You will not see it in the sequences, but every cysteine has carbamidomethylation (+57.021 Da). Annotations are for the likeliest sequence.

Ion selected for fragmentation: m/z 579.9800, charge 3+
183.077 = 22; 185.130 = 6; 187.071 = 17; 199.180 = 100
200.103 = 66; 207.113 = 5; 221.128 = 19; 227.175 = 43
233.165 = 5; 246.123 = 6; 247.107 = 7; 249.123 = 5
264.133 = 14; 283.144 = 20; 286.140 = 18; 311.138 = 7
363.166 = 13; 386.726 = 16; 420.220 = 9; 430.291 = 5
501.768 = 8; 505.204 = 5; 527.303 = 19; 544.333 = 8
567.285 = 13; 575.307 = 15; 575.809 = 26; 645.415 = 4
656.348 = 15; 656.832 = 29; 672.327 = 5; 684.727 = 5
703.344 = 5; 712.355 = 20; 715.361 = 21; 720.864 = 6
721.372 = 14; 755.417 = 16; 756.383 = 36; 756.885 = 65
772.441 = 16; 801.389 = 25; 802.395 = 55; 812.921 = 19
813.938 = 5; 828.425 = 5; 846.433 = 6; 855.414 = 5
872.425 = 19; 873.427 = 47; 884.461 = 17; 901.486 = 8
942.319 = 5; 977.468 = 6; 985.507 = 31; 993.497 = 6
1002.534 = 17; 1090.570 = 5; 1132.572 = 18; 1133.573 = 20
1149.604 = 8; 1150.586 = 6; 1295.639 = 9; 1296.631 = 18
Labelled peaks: a2 at 199.180, int AQ at 200.103, y12++ M+1 at 756.885, b2 at 227.175, y12++ at 756.383, y8-NH3 at 985.507, y10++ at 656.832, int YF-CO at 283.144, y9-NH3 M+1 at 1133.573, y11-NH3++ at 712.355, y4-NH3 at 527.303, int FT-CO at 221.128, y13++ at 812.921, y9-NH3 at 1132.572, y8 at 1002.534, y7-NH3 at 884.461, y6++ at 386.726, y6 at 772.441, y6-NH3 at 755.417, y9++ at 575.307, y5-NH3 at 656.348, int AQY at 363.166, y10-NH3 at 1295.639, y8++ at 501.768, y7 at 901.486, y9 at 1149.604, y4 at 544.333, int YF at 311.138, int LA at 185.130, y11++ at 720.864, int FT at 249.123, y3 at 430.291
Best hit: ILAQYFTEVENVRR
How sure: 99%
Calculated mass: 1736.9210 Da
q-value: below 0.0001
From protein: Dynein heavy chain (LMXM_33_3880, E9B5I1)
Position in protein: 644-657
Species: Leishmania mexicana
Measured neutral mass: 1736.918 Da

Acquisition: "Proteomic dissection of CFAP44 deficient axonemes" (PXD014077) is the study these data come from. The sample is from Leishmania mexicana MHOM/GT/2001/U1103. Conditions of this sample: strain: MHOM/GT/2001/U1103 Cas9 T7; material: flagellar skeletons (axonemes) of promastigotes; genotype: parental (Cas9 T7); extract: detergent- and salt-insoluble flagellar skeleton fraction. Enzyme used for proteolysis: trypsin. The mass spectrometer used was Q Exactive, with HCD as the fragmentation method.